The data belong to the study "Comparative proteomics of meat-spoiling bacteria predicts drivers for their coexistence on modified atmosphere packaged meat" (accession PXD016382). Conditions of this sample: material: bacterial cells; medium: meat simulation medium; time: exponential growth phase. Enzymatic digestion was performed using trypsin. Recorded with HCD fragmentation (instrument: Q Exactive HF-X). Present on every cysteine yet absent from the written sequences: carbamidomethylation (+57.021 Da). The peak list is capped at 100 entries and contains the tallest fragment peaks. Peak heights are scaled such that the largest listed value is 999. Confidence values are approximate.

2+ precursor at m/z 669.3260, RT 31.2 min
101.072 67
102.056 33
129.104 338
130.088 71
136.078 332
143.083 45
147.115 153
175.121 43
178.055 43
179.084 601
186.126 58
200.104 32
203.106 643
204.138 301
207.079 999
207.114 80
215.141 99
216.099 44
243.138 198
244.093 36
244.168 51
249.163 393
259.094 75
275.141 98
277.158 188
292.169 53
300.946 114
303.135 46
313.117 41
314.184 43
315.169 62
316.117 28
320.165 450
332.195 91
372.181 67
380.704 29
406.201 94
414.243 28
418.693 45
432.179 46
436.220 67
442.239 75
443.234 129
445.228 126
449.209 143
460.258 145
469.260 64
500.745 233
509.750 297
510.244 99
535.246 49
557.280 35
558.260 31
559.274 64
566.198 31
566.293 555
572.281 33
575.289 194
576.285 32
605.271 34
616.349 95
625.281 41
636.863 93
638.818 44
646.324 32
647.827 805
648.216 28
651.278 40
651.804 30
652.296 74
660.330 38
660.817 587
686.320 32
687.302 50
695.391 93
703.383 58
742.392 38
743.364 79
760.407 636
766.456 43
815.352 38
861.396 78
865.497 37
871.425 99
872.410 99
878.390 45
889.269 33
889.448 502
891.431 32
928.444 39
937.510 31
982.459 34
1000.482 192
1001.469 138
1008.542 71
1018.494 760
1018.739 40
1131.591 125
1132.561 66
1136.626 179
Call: [Carbamyl]-YIEEGKDQQGK
Assignment confidence: good, 85%
Precursor mass error: +8.6 ppm
Backbone bonds with an ion: 10 of 10
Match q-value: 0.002
Organism: Carnobacterium divergens
Stretches of unproven order: none
Assignments:
207.079 → b1
1018.494 → y9
760.407 → y7
179.084 → a1
660.817 → prec-NH3²⁺
566.293 → y10²⁺
889.448 → y8
320.165 → b2
129.104 → y1-H2O
136.078 → imm Y
204.138 → y2
509.750 → y9²⁺
500.745 → y9-H2O²⁺
243.138 → int(IE)
575.289 → y5
1000.482 → y9-H2O
147.115 → y1
460.258 → y4
449.209 → b3
1001.469 → y9-NH3
443.234 → y4-NH3
445.228 → y8²⁺
215.141 → int(IE-CO)
332.195 → y3
259.094 → int(EE)
130.088 → y1-NH3
436.220 → y8-H2O²⁺
101.072 → imm Q
372.181 → int(IEE)
315.169 → y3-NH3
703.383 → y6
186.126 → y2-H2O
292.169 → a2
314.184 → y3-H2O
742.392 → y7-H2O
660.330 → prec-H2O²⁺
557.280 → y5-H2O
102.056 → imm E
558.260 → y5-NH3
380.704 → y7²⁺
316.117 → int(EEG)